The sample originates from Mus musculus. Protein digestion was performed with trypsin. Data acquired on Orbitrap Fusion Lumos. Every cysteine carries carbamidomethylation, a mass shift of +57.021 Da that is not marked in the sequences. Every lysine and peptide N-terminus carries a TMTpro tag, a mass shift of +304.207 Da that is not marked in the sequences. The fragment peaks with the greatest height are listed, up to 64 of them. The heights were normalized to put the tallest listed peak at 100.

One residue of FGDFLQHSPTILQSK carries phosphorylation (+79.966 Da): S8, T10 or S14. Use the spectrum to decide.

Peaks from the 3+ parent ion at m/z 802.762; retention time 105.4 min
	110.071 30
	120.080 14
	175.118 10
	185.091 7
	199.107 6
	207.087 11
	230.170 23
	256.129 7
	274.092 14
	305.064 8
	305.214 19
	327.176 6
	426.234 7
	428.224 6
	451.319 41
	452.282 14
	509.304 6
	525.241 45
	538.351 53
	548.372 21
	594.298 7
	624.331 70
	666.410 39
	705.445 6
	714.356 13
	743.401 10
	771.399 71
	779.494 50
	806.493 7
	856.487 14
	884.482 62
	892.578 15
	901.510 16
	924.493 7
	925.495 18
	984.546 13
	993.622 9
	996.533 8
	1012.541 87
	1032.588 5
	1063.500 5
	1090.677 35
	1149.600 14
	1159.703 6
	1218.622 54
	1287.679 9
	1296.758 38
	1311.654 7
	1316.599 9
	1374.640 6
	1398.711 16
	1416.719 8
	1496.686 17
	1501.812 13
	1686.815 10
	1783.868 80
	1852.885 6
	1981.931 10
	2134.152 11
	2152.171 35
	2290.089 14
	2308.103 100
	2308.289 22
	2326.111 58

For y6 at 993.622, y7 at 1090.677 and b8 at 1316.599, S8 gives a match and placement on T10 gives none. S8, not S14, is consistent with y2 at 538.351, y3 at 666.410 and y4 at 779.494. Answer: S8 (FGDFLQHS[Phospho]PTILQSK).

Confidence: 99%
Matched peaks: 110.071 is H immonium | 120.080 is F immonium | 199.107 is int. PT | 305.064 is int. HS[Phospho] | 305.214 is cleaved tag | 451.319 is y1 | 452.282 is b1 | 509.304 is b2 | 538.351 is y2 | 624.331 is b3 | 666.410 is y3 | 743.401 is a4 | 771.399 is b4 | 779.494 is y4 | 856.487 is a5 | 884.482 is b5 | 892.578 is y5 | 984.546 is a6 | 993.622 is y6 | 1012.541 is b6 | 1090.677 is y7 | 1149.600 is b7 | 1159.703 is y8-H3PO4 | 1218.622 is b8-H3PO4 | 1296.758 is y9-H3PO4 | 1316.599 is b8 | 1416.719 is b10-H3PO4 | 1496.686 is b10-H2O